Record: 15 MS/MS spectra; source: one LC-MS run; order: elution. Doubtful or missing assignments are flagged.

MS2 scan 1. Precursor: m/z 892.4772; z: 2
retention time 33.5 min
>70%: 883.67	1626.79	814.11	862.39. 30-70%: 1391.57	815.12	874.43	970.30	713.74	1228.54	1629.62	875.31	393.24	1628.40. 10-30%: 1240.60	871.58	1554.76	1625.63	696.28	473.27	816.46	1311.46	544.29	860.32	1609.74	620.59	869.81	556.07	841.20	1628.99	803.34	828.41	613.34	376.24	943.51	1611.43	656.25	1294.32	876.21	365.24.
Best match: [+229.1629]-YYGGGNEGGRAPK[+229.1629] - 99%
Precursor mass error: -1.1 ppm
Cleavages seen: 8 of 12
Taxon: Mus musculus
Stretches of unproven order: G4-N6, G8-R10
Fragment matches: 376.24 y1, 473.27 y2, 544.29 y3, 943.51 y7, 1228.54 y11, 1391.57 y12, 696.28 y12^2, 393.24 b1, 556.07 b2, 613.34 b3, 841.20 b6, 970.30 b7, 1240.60 b10, 1311.46 b11, 656.25 b11^2, 365.24 a1, 883.67 p-H2O^2

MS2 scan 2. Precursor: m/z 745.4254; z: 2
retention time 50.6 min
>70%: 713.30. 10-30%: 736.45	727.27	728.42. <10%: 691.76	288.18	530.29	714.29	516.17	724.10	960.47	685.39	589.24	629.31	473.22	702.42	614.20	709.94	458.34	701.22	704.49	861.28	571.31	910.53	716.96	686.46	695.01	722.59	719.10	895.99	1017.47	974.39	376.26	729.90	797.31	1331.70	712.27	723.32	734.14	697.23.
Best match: [+229.1629]-GGGDM[+15.9949]VVVGPK[+229.1629] - 99%
Precursor mass error: -0.9 ppm
Cleavages seen: 6 of 10
Taxon: Mus musculus
Stretches of unproven order: G1-D4, M5-V6
Fragment matches: 376.26 y1, 473.22 y2, 530.29 y3, 629.31 y4, 728.42 y5, 516.17 b4, 861.28 b7, 960.47 b8, 1017.47 b9, 736.45 p-H2O^2

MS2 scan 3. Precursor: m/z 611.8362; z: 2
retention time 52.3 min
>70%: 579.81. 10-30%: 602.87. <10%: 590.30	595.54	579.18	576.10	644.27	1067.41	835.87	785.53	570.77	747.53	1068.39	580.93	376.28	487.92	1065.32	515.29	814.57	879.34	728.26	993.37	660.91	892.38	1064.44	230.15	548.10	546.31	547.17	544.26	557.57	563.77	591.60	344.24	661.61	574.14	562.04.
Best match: [+229.1629]-ALTEGLSM[+15.9949]R - 90%
Precursor mass error: -1.0 ppm
Cleavages seen: 1 of 8
Taxon: Mus musculus
Stretches of unproven order: A1-E4, G5-R9
Fragment matches: 579.18 y5, 644.27 b4, 602.87 p-H2O^2

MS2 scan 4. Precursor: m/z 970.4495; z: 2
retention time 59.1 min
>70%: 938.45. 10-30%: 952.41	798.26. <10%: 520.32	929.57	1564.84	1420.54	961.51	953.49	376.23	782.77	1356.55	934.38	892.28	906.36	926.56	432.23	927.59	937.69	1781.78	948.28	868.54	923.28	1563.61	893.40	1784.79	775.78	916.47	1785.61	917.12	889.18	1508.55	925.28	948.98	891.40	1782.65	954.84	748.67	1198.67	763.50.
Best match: [+229.1629]-SDYM[+15.9949]FQC[+57.0215]GADGSK[+229.1629] - 99%
Precursor mass error: -0.7 ppm
Cleavages seen: 4 of 12
Stretches of unproven order: S1-D2, Y3-Q6, C7-D10, G11-S12
Fragment matches: 376.23 y1, 520.32 y3, 923.28 y7, 1508.55 y11, 432.23 b2, 1420.54 b10, 1564.84 b12, 906.36 y7-NH3, 961.51 p-H2O^2

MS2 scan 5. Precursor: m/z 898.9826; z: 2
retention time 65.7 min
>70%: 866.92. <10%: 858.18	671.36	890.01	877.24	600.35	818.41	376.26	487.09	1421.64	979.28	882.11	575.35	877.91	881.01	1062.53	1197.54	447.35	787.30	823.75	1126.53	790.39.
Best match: [+229.1629]-EQLAFQM[+15.9949]EQAK[+229.1629] - 90%
Precursor mass error: -2.1 ppm
Cleavages seen: 6 of 10
Taxon: Mus musculus
Stretches of unproven order: E1-L3, Q6-E8
Fragment matches: 376.26 y1, 447.35 y2, 575.35 y3, 600.35 b3, 671.36 b4, 818.41 b5, 890.01 p-H2O^2

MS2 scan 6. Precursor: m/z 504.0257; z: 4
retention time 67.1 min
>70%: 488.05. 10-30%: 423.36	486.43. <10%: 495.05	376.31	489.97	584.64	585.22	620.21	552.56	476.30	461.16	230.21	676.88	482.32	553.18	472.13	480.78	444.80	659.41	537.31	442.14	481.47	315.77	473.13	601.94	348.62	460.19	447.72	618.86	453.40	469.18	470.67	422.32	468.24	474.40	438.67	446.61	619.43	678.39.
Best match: [+229.1629]-M[+15.9949]YRDELDALREK[+229.1629] - 99%
Precursor mass error: -1.5 ppm
Cleavages seen: 7 of 11
Taxon: Mus musculus
Stretches of unproven order: M1-R3, D4-E5, R10-E11
Fragment matches: 376.31 y1, 423.36 y5^2, 480.78 y6^2, 537.31 y7^2, 659.41 y9^2, 620.21 b8^2, 676.88 b9^2, 486.43 y10-NH3^3 or y10-H2O^3

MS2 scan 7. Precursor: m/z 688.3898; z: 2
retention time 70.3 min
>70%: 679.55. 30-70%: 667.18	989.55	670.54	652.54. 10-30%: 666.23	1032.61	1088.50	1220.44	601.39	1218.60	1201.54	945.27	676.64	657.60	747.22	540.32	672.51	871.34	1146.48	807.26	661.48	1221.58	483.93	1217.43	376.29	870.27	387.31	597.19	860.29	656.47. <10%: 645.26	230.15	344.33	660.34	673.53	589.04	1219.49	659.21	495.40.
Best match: [+229.1629]-NSGTSALEVLR - 99%
Precursor mass error: -1.4 ppm
Cleavages seen: 8 of 10
Taxon: Mus musculus
Stretches of unproven order: G3-T4, S5-A6
Fragment matches: 387.31 y3, 945.27 y9, 1032.61 y10, 344.33 b1, 589.04 b4, 747.22 b6, 860.29 b7, 989.55 b8, 495.40 b8^2, 1088.50 b9, 1201.54 b10, 871.34 y8-NH3, 659.21 b5-NH3, 679.55 p-H2O^2

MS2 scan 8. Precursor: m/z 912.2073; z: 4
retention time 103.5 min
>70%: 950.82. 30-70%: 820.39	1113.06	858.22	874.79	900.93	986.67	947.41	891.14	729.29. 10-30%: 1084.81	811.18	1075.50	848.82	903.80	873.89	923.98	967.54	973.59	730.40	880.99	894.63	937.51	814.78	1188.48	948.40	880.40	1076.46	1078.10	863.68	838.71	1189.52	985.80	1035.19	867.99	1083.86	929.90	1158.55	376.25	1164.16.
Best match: [+229.1629]-TLSFGSDLNYATREDAPVGPHLQSMPSEQIR - 90%
Precursor mass error: -2.6 ppm
Cleavages seen: 9 of 30
Taxon: Mus musculus
Stretches of unproven order: T1-D7, L8-D15, P17-V18, P20-H21, S24-M25, P26-R31
Fragment matches: 729.29 y6, 947.41 y8, 1075.50 y9, 1188.48 y10, 838.71 y15^2, 873.89 y16^2, 903.80 y24^3, 937.51 b7, 950.82 b15^2, 985.80 b16^2, 1083.86 b18^2, 1113.06 b19^2, 820.39 b21^3, 858.22 b22^3, 948.40 y8 isotope, 1076.46 y9 isotope, 1189.52 y10 isotope

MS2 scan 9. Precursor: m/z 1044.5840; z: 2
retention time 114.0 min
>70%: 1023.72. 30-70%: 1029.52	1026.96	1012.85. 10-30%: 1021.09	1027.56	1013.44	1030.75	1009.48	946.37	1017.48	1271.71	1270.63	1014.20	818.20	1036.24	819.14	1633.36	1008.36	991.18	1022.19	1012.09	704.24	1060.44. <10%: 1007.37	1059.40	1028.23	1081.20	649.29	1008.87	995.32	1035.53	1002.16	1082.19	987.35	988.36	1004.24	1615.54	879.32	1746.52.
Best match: [+229.1629]-LSTGDDGALPGLISEGK[+229.1629] - 90%
Precursor mass error: +0.9 ppm
Cleavages seen: 4 of 16
Taxon: Mus musculus
Stretches of unproven order: L1-D6, G7-A8, P10-I13, S14-K17
Fragment matches: 649.29 y4, 1029.52 y8, 1270.63 y11, 818.20 b6, 946.37 b8, 1059.40 b9, 1035.53 p-H2O^2

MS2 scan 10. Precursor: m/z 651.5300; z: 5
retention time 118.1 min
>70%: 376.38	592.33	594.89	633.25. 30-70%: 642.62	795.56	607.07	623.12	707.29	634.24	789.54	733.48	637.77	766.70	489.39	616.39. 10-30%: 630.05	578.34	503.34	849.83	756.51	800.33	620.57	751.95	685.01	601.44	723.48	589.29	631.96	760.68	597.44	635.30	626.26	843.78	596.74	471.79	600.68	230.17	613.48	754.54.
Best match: [+229.1629]-AGYGEYSEDVHLHTPPAPVLHFFLDGR - 90%
Precursor mass error: -1.8 ppm
Cleavages seen: 8 of 26
Taxon: Mus musculus
Stretches of unproven order: A1-G4, D9-T14, P15-H21, F23-R27
Fragment matches: 607.07 y5, 754.54 y6, 733.48 y13^2, 489.39 y13^3, 723.48 y19^3, 766.70 y20^3, 795.56 y21^3, 849.83 y22^3, 578.34 b4, 707.29 b5, 589.29 y5-H2O, 685.01 y12^2 or y18^3

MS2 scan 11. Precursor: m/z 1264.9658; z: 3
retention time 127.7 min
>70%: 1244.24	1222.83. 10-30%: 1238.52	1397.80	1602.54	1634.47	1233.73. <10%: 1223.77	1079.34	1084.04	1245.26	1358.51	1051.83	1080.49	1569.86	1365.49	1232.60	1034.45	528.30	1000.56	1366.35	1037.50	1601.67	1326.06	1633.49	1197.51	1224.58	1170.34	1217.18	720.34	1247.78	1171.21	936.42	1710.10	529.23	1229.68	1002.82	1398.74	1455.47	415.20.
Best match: [+229.1629]-ANIPIM[+15.9949]DTGENPEVPFPRDM[+15.9949]IDLEANFEK[+229.1629] - 90%
Precursor mass error: -1.0 ppm
Cleavages seen: 7 of 28
Taxon: Mus musculus
Stretches of unproven order: A1-N2, P4-D7, T8-E13, V14-R18, M20-D22, L23-K29
Fragment matches: 1079.34 y7, 1569.86 y11, 1084.04 y16^2, 1633.49 y26^2, 415.20 b2, 528.30 b3, 1000.56 b7, 1170.34 b19^2, 720.34 b5-H2O, 1080.49 y7 isotope

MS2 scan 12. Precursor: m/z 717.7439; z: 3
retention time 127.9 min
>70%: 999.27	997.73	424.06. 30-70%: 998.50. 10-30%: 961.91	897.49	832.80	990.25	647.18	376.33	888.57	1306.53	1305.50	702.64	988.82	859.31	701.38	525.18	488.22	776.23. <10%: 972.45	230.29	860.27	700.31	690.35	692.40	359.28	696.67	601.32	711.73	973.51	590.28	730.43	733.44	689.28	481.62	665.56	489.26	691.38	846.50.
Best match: [+229.1629]-EELEELMSDIK[+229.1629]K[+229.1629] - 99%
Precursor mass error: -0.7 ppm
Cleavages seen: 11 of 11
Taxon: Mus musculus
Stretches of unproven order: none
Fragment matches: 376.33 y1, 733.44 y2, 846.50 y3, 424.06 y3^2, 481.62 y4^2, 525.18 y5^2, 590.28 y6^2, 647.18 y7^2, 776.23 y9^2, 832.80 y10^2, 897.49 y11^2, 488.22 b2, 601.32 b3, 730.43 b4, 859.31 b5, 972.45 b6, 1305.50 b9, 888.57 b11^2, 702.64 y8-H2O^2, 860.27 b5 isotope, 973.51 b6 isotope, 1306.53 b9 isotope

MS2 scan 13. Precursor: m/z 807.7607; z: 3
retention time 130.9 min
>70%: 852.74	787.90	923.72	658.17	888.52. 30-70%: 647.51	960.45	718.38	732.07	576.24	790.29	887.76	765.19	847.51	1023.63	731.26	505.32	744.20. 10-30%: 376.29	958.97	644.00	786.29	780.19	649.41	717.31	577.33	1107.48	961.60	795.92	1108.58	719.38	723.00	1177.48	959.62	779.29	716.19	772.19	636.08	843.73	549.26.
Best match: [+229.1629]-EEEVVTFNHFLEAAAEK[+229.1629] - 99%
Precursor mass error: -1.1 ppm
Cleavages seen: 10 of 16
Stretches of unproven order: E1-V4, V5-N8
Fragment matches: 376.29 y1, 505.32 y2, 576.24 y3, 647.51 y4, 718.38 y5, 847.51 y6, 960.45 y7, 1107.48 y8, 716.19 b4, 1177.48 b8, 658.17 b9^2, 731.26 b10^2, 787.90 b11^2, 852.74 b12^2, 887.76 b13^2, 923.72 b14^2, 1023.63 b16^2, 577.33 y3 isotope, 719.38 y5 isotope, 961.60 y7 isotope, 1108.58 y8 isotope

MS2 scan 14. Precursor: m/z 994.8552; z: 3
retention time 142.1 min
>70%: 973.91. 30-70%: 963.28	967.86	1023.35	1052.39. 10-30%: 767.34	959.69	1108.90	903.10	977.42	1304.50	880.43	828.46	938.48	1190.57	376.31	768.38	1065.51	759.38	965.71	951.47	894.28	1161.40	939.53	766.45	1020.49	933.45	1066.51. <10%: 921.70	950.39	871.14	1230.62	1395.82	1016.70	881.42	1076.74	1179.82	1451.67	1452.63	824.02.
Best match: [+229.1629]-LDM[+15.9949]NYDLLLDHSEINAIYLDK[+229.1629] - 90%
Precursor mass error: -0.8 ppm
Cleavages seen: 9 of 20
Taxon: Mus musculus
Stretches of unproven order: L1-L9, H11-E13, L19-D20
Fragment matches: 376.31 y1, 767.34 y4, 880.43 y5, 951.47 y6, 1065.51 y7, 766.45 y11^2, 824.02 y12^2, 1451.67 b10, 903.10 b13^2, 959.69 b14^2, 1016.70 b15^2, 1052.39 b16^2, 1108.90 b17^2, 1190.57 b18^2, 1304.50 b20^2, 933.45 y6-H2O, 950.39 b14-H2O^2, 768.38 y4 isotope, 881.42 y5 isotope, 1066.51 y7 isotope, 1452.63 b10 isotope

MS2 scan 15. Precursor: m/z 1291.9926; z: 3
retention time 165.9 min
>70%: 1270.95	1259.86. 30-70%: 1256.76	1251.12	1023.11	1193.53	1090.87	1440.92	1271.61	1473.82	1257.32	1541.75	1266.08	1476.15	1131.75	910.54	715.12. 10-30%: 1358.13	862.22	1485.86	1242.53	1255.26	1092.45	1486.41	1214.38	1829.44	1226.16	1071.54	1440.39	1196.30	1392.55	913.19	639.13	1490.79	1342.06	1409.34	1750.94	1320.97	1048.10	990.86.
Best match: [+229.1629]-YFVSSGSVTVNADSSVQLLAEEAVTLDM[+15.9949]LDLGAAR - 60% or another sequence or form - 40%
Fragment matches: 715.12 y7, 862.22 y8, 1490.79 y14, 1023.11 y19^2, 639.13 b3, 1256.76 b10, 1092.45 b19^2, 1257.32 b22^2, 1342.06 b24^2, 1392.55 b25^2, 1750.94 b31^2, 1440.39 b26-H2O^2

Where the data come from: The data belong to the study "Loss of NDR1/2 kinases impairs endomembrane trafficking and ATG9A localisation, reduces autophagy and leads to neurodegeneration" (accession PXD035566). Species of origin: Mus musculus. The study asks how loss of the kinases NDR1 and NDR2 in neurons affects brain proteostasis, endocytosis and autophagy. Hippocampi from five neuron-specific Ndr1/2 double knockout mice and five control littermates at postnatal day 20 were TMT 10-plex labelled and analysed for total proteome and phosphoproteome. Only two runs are deposited: one high-pH fraction of the total proteome acquired with two fragmentation methods. Recorded for this sample: strain: C57BL/6J background; material: hippocampus; time: postnatal day 20; extract: total proteome (phospho-enrichment flow-through), high-pH reversed-phase fraction; tmt mix: 5 control and 5 Ndr1/2 double knockout hippocampi; fraction: high-pH fraction 4. Protease: trypsin. Fragmentation: CID; instrument: Orbitrap Eclipse. Fragment m/z values are accurate only to about 0.5.